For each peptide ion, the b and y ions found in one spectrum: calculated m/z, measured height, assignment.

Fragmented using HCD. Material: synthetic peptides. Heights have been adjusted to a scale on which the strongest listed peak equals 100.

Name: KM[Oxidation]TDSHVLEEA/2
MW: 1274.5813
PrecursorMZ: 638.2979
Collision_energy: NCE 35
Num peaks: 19
219.098 8 y2
276.138 4 b2
348.140 5 y3
358.655 100 b6++
377.185 1 b3
408.189 61 b7++
461.224 4 y4
464.731 22 b8++
492.212 6 b4
529.253 33 b9++
579.244 7 b5
593.774 14 b10++
697.352 2 y6
716.303 34 b6
784.384 2 y7
815.372 16 b7
928.456 7 b8
1000.458 2 y9
1057.498 2 b9

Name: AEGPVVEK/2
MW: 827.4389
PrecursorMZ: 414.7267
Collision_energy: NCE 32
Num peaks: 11
147.113 18 y1
201.087 39 b2
258.108 8 b3
276.155 26 y2
286.176 14 y5++
314.687 4 y6++
375.224 47 y3
474.292 13 y4
571.345 16 y5
628.366 100 y6
757.409 14 y7

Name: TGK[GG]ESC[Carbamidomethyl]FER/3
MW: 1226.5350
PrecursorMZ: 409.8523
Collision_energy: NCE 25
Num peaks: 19
159.076 10 b2
175.119 17 y1
226.119 9 y3++
265.632 5 b4++
304.162 31 y2
306.134 12 y4++
309.148 5 b5++
349.650 6 y5++
389.163 3 b6++
401.214 7 b3
451.230 100 y3
530.257 5 b4
535.240 41 y7++
563.751 14 y8++
611.261 37 y4
617.289 6 b5
698.293 36 y5
777.320 3 b6
827.335 29 y6

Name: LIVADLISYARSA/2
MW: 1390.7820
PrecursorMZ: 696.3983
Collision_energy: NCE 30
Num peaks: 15
227.175 100 b2
326.244 25 b3
333.188 7 y3
397.281 5 b4
404.225 13 y4
512.308 29 b5
567.289 22 y5
625.392 14 b6
654.321 97 y6
767.405 63 y7
880.489 31 y8
995.516 51 y9
1066.553 62 y10
1165.621 80 y11
1278.705 5 y12

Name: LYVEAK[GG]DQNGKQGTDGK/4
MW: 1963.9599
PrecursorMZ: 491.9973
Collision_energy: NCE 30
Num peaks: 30
147.113 10 y1
204.134 70 y2
264.140 3 y8+++
277.155 65 b2
319.161 9 y3
367.196 2 y7++
376.223 7 b3
383.183 6 y11+++
395.706 6 y8++
420.209 6 y4
452.728 21 y9++
463.895 6 y12+++
477.230 25 y5
487.574 16 y13+++
516.757 13 y10++
530.589 7 y14+++
531.267 3 b8++
563.611 44 y15+++
574.271 56 y11++
605.289 23 y6
617.966 14 y16+++
680.846 3 b11++
695.339 38 y12++
730.858 100 y13++
790.405 10 y8
795.379 86 y14++
844.914 8 y15++
904.448 11 y9
1032.507 5 y10
1147.534 7 y11

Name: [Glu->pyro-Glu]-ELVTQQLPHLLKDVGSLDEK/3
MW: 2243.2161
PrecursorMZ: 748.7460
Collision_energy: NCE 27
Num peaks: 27
147.113 16 y1
225.123 6 b2
276.155 18 y2
324.192 22 b3
391.182 3 y3
425.239 31 b4
495.759 8 y9++
552.301 7 y10++
553.298 8 b5
608.843 4 y11++
648.320 11 y6
677.372 15 y12++
681.357 12 b6
725.899 100 y13++
747.388 8 y7
782.441 40 y14++
794.441 10 b7
846.470 68 y15++
862.415 13 y8
910.499 28 y16++
961.023 57 y17++
985.041 15 b18++
990.510 7 y9
1010.557 6 y18++
1103.594 5 y10
1216.678 5 y11
1450.790 5 y13

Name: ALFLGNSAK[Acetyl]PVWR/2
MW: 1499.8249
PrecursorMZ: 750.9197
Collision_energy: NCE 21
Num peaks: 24
175.119 9 y1
185.128 6 b2
332.197 45 b3
361.198 13 y2
445.281 16 b4
502.302 10 b5
528.783 2 y9++
557.319 100 y4
585.325 21 y10++
616.345 7 b6
658.859 46 y11++
703.377 8 b7
715.401 3 y12++
727.425 30 y5
774.414 7 b8
798.462 28 y6
885.494 26 y7
944.520 40 b9
999.537 24 y8
1056.558 73 y9
1140.641 5 b11
1169.643 18 y10
1316.711 4 y11
1326.720 3 b12

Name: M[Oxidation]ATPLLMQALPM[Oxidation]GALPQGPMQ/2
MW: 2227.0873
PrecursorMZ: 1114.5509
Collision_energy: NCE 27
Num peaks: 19
147.076 5 y1
278.117 2 y2
375.170 12 y3
432.191 22 y4
560.250 2 y5
657.302 100 y6
770.387 10 y7
774.389 3 b7
898.445 2 y9
902.447 5 b8
973.485 11 b9
1086.569 29 b10
1142.533 43 y11
1255.617 3 y12
1330.657 1 b12
1458.715 4 b14
1571.799 14 b15
1796.911 1 b17
1853.932 1 b18

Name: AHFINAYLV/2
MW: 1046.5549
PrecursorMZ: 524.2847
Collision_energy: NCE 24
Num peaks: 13
118.086 15 y1
209.103 1 b2
231.170 28 y2
327.672 4 b6++
356.172 3 b3
394.234 1 y3
409.203 15 b7++
465.745 4 b8++
469.256 3 b4
583.299 3 b5
654.336 53 b6
817.399 100 b7
930.483 31 b8

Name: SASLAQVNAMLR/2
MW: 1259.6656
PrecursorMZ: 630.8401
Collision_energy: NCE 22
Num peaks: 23
159.076 7 b2
175.119 11 y1
246.108 24 b3
288.203 12 y2
359.193 16 b4
416.229 2 y7++
419.243 12 y3
430.230 28 b5
451.747 8 y8++
490.281 13 y4
508.289 14 y9++
551.805 37 y10++
558.288 16 b6
604.324 60 y5
657.357 15 b7
703.392 58 y6
831.451 87 y7
842.437 7 b9
902.488 100 y8
973.477 2 b10
1015.572 13 y9
1086.561 2 b11
1102.604 12 y10

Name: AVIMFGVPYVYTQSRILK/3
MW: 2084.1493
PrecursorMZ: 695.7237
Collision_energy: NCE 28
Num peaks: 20
147.113 3 y1
171.113 33 b2
260.197 3 y2
284.197 40 b3
415.237 7 b4
554.330 2 y9++
562.306 2 b5
616.414 2 y5
684.388 100 y11++
733.922 11 y12++
744.473 3 y6
762.433 55 y13++
835.967 94 y14++
845.520 6 y7
901.487 55 y15++
958.029 27 y16++
1008.584 15 y8
1107.652 4 y9
1270.715 2 y10
1367.768 27 y11